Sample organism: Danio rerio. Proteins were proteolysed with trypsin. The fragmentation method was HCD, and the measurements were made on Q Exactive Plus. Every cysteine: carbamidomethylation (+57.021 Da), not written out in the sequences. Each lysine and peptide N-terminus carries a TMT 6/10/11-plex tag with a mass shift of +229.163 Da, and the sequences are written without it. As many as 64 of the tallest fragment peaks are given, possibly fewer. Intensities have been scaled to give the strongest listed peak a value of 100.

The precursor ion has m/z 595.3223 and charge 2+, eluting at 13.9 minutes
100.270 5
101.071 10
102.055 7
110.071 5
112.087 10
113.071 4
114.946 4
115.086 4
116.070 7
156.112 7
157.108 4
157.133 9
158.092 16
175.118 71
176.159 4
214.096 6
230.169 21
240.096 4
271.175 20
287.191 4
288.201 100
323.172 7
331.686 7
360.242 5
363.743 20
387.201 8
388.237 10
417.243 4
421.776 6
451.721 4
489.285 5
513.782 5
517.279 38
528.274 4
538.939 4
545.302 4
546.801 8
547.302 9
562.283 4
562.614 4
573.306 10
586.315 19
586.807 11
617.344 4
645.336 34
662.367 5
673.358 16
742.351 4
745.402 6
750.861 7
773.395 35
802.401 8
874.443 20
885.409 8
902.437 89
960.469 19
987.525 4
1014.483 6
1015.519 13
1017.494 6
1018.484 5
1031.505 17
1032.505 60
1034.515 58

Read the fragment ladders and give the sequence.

Precursor m/z 595.3223 at 2+ works out to 1188.630 Da neutral mass.

y ladder from the C-terminus, baseline water + proton = 19.018:
y1 175.118: +156.100 = R
y2 288.201: +113.083 = L/I
y3 417.243: +129.042 = E
y4 545.302: +128.059 = Q
y5 673.358: +128.056 = Q
y6 802.401: +129.043 = E
Last y -> MH+ (whole peptide): 387.24 = a gap consistent with A + S, or G + T, after taking off the terminal +229.16

b series read N-terminus first; origin at a proton (1.007):
b1 287.191: +286.184 = G with the terminal +229.16
b2 388.237: +101.046 = T
b3 517.279: +129.042 = E
b4 645.336: +128.057 = Q
b5 773.395: +128.059 = Q
b6 902.437: +129.042 = E
b7 1015.519: +113.082 = L/I
From the last b ion up to MH+ less water: 156.11 = R

Peptide match GTEQQELR; calc. mass 1188.630 Da. Caveat: nothing in these steps tells L from I.

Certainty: firm
Interpreted peaks: 175.118 y1+, 288.201 y2+, 417.243 y3+, 545.302 y4+, 673.358 y5+, 802.401 y6+, 287.191 b1+, 388.237 b2+, 517.279 b3+, 645.336 b4+, 773.395 b5+, 902.437 b6+, 1015.519 b7+, 157.108 y1-H2O+, 158.092 y1-NH3+, 271.175 y2-NH3+, 528.274 y4-NH3+, 885.409 b6-NH3+, 360.242 a2+, 489.285 a3+, 617.344 a4+, 745.402 a5+, 874.443 a6+, 987.525 a7+, 586.315 precursor-H2O++, 586.807 precursor-NH3++, 101.071 immonium Q, 102.055 immonium E, 112.087 immonium R-NH3, 230.169 intact tag